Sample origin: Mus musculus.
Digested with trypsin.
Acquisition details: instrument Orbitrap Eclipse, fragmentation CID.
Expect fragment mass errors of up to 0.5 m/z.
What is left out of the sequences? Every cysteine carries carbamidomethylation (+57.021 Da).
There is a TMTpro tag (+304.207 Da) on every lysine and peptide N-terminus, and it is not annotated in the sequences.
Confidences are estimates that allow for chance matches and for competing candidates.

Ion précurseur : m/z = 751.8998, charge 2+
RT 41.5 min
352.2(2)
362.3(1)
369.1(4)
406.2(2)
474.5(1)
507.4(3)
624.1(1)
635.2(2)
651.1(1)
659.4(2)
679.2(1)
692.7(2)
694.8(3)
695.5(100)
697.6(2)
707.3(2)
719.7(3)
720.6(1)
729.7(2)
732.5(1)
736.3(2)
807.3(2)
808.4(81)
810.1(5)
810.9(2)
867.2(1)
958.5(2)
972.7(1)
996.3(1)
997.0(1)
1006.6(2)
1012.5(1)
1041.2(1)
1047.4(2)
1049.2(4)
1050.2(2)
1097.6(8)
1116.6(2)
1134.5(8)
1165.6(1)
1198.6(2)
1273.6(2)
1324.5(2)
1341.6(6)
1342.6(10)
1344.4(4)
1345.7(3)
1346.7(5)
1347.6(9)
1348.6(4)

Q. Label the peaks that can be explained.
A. 369.1 = y3; 406.2 = b1; 507.4 = b2; 695.5 = y6; 808.4 = b4; 1006.6 = b6; 1097.6 = y9; 1116.6 = b7-H2O; 1134.5 = b7

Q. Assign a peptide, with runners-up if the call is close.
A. TTWDPTQPPR
Estimated probability: 0.99
Not ruled out: -

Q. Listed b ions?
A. b1, b2, b4, b6 and b7.